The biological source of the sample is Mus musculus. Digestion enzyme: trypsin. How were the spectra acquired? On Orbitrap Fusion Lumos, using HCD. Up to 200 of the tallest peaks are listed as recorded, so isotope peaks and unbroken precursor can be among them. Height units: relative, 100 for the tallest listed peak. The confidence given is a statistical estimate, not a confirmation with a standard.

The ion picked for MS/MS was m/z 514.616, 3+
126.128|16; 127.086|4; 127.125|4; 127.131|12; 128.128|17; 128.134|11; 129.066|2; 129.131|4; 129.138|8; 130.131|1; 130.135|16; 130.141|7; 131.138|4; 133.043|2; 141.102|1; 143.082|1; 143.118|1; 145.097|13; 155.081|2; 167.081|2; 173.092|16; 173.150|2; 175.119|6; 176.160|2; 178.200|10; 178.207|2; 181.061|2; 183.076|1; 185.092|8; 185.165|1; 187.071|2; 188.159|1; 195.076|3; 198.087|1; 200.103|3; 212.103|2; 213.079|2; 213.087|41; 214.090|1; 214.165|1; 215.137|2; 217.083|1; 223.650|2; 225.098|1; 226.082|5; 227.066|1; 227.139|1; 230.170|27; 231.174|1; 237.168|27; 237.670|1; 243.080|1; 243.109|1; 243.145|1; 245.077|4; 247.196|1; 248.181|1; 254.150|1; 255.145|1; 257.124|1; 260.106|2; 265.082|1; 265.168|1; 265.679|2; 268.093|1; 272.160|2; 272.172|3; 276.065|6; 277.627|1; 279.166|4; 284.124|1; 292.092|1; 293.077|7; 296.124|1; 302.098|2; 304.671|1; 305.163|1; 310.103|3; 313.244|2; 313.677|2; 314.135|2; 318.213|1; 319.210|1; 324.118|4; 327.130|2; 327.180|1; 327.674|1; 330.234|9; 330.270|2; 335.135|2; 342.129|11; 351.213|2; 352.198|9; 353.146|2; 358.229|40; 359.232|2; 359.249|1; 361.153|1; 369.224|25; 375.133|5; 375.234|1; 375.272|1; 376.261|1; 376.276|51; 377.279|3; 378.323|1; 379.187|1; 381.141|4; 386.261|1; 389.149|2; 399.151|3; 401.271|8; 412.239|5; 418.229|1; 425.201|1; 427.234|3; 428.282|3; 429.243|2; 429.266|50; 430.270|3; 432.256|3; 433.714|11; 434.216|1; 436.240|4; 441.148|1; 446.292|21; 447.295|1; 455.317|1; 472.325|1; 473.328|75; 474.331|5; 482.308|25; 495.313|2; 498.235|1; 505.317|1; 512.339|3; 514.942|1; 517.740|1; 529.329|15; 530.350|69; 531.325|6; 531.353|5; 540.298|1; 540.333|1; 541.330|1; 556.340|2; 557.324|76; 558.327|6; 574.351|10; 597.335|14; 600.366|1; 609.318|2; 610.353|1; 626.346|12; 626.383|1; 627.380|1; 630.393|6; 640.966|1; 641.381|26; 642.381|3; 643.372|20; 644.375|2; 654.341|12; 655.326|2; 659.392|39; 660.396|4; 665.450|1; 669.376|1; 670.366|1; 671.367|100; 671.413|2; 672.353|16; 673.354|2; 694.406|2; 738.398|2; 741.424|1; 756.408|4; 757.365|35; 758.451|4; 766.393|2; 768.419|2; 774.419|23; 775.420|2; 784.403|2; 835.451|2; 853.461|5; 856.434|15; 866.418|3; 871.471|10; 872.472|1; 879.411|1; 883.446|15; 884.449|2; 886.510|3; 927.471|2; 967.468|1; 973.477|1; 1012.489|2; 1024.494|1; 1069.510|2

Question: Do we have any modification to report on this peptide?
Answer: Yes, record a TMT 6/10/11-plex tag on the N-terminus and a TMT 6/10/11-plex tag on K10.

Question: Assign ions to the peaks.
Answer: 376.276: y1, 473.328: y2, 237.168: y2^2, 530.350: y3, 265.679: y3^2, 659.392: y4, 774.419: y5, 871.471: y6, 436.240: y6^2, 358.229: b1, 429.266: b2, 557.324: b3, 671.367: b4, 768.419: b5, 883.446: b6, 1012.489: b7, 1069.510: b8, 359.249: y1-NH3, 455.317: y2-H2O, 512.339: y3-H2O, 641.381: y4-H2O, 756.408: y5-H2O, 853.461: y6-H2O, 427.234: y6-H2O^2, 412.239: b2-NH3, 540.298: b3-NH3, 654.341: b4-NH3, 866.418: b6-NH3, 330.234: a1, 401.271: a2, 529.329: a3, 643.372: a4, 127.086: int(GP-CO), 155.081: int(GP), 185.092: int(PD-CO), 187.071: int(EG), 200.103: int(AQ), 212.103: int(NP), 213.087: int(PD), 217.083: int(DE-CO), 227.066: int(DE-H2O), 243.109: int(QN), 245.077: int(DE), 284.124: int(EGP), 302.098: int(DEG), 324.118: int(PDE-H2O), 327.130: int(NPD), 342.129: int(PDE), 399.151: int(PDEG), 230.170: cleaved tag, 126.128: reporter ion, 127.125: reporter ion, 127.131: reporter ion, 128.128: reporter ion, 128.134: reporter ion, 129.131: reporter ion, 129.138: reporter ion, 130.131: reporter ion, 130.135: reporter ion, 130.141: reporter ion, 131.138: reporter ion, 214.090: int(PD) M+1, 231.174: cleaved tag M+1, 237.670: y2^2 M+1, 359.232: b1 M+1, 377.279: y1 M+1, 430.270: b2 M+1, 474.331: y2 M+1, 531.353: y3 M+1, 558.327: b3 M+1, 642.381: y4-H2O M+1, 644.375: a4 M+1, 660.396: y4 M+1, 775.420: y5 M+1, 872.472: y6 M+1, 884.449: b6 M+1

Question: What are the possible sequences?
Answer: (+229.16)-QAQNPDEGPK(+229.16) (confidence 99%)

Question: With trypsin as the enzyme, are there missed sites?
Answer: No missed sites.